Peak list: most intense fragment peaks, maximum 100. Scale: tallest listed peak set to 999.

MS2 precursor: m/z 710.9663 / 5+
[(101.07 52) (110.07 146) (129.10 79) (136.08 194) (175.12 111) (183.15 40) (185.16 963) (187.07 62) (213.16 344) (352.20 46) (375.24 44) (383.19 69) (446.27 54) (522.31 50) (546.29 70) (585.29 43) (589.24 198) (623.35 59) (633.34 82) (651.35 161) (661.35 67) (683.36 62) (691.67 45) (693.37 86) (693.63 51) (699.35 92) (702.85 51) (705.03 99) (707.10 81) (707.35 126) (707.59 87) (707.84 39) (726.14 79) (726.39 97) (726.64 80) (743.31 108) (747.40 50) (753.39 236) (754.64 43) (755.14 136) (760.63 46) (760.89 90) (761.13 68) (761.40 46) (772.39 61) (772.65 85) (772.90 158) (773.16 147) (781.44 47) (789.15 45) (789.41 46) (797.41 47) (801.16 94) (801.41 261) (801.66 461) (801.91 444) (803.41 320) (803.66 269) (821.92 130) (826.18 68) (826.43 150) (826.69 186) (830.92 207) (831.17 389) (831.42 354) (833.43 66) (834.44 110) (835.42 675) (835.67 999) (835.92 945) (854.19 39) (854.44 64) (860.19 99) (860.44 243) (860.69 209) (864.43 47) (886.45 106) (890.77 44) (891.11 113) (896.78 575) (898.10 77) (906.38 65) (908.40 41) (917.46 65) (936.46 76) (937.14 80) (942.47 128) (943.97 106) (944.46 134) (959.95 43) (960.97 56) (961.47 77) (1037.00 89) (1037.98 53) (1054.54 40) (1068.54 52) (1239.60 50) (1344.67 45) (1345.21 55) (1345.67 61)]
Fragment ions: 175.12 = y1 | 546.29 = y9++ | 661.35 = y11++ | 753.39 = y13++ | 821.92 = y14++ | 886.45 = y15++ | 943.97 = y16++ | 1037.00 = y17++ | 691.67 = y17+++ | 772.39 = y19+++ | 1239.60 = y20++ | 864.43 = y21+++ | 1344.67 = y22++ | 896.78 = y22+++ | 942.47 = y23+++ | 213.16 = b2 | 185.16 = a2 | 352.20 = int(TLH) | 101.07 = immonium Q | 110.07 = immonium H | 136.08 = immonium Y
Best candidate: LVEGITLHPIYNKWDEHSPVMPAGQFPYRR [medium]; else LVEGITLHPIYNKWDEHAPVM(+15.99)PAGQFPYRR [very low]
More than one peptide fits the precursor and some of the fragments.
Precursor neutral mass: 3549.795 Da

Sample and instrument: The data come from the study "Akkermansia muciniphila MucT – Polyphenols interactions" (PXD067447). Taxonomy: Akkermansia muciniphila ATCC BAA-835. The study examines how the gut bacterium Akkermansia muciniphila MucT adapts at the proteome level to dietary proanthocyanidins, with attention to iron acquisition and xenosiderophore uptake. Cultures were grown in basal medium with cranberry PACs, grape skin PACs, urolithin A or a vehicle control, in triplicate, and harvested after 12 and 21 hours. Experimental condition: strain: MucT (ATCC BAA-835); material: cells; medium: basal medium; treatment: vehicle control; time: 21 h. Digestion: trypsin. MS/MS on Orbitrap Exploris 480, fragmentation by HCD.